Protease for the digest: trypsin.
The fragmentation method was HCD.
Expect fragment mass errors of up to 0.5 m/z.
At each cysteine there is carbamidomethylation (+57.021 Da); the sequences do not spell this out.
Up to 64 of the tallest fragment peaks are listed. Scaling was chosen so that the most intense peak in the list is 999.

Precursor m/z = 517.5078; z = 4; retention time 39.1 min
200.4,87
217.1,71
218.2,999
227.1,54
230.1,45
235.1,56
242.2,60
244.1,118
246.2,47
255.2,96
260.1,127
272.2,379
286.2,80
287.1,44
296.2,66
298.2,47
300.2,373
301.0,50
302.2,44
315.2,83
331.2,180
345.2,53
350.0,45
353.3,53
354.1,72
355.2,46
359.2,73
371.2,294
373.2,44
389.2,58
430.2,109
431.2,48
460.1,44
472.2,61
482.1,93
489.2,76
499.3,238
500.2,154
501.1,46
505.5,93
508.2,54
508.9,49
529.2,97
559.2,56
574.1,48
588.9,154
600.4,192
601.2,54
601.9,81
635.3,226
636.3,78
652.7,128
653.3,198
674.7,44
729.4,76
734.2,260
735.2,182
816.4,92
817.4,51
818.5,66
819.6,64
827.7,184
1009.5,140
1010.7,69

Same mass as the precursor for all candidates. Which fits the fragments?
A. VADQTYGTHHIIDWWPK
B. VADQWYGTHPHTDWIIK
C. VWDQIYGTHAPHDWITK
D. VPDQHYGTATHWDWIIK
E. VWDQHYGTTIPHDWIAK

B, that is, VADQWYGTHPHTDWIIK. The b and y ions that match come to 7 for A, 13 for B, 3 for C, 7 for D and 5 for E.

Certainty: confident, 99%
What each peak is: y2 (260.1); y3 (373.2); y4 (559.2); y8 (1009.5); y8²⁺ (505.5); y11²⁺ (652.7); y12²⁺ (734.2); y13²⁺ (827.7); b3 (286.2); b5 (600.4); y2-H2O (242.2); b5+i (601.2); y8+i (1010.7)